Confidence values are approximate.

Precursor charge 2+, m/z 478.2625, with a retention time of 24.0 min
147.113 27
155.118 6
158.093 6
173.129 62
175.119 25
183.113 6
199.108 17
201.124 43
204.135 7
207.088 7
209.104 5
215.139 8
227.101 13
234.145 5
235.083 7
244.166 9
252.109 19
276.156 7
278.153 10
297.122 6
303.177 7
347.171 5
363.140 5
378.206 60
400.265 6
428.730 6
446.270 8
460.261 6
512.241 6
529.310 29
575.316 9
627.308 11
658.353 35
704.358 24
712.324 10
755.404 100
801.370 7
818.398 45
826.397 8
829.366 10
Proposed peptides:
  VTPEERPK (99%)
Modifications: none | Elemental formula: C41H70N12O14 | Monoisotopic mass: 954.5134 Da | Precursor error: -3.1 ppm | Backbone bonds with an ion: 7 of 7 | Source protein: Glucose-6-phosphate 1-dehydrogenase (G6pdx, P05370) | Measured neutral mass: 954.510 Da | Residues whose order the peaks leave open: none
Identified fragments: 755.404 y6, 173.129 a2, 378.206 y6++, 201.124 b2, 658.353 y5, 529.310 y4, 147.113 y1, 199.108 TP internal, 227.101 PE internal, 244.166 y2, 428.730 y7++, 400.265 y3, 183.113 b2-H2O

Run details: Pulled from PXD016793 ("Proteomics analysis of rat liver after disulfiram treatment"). Taxon: Rattus norvegicus. For digestion, trypsin was used. Spectra were acquired by HCD fragmentation; the instrument was Q Exactive.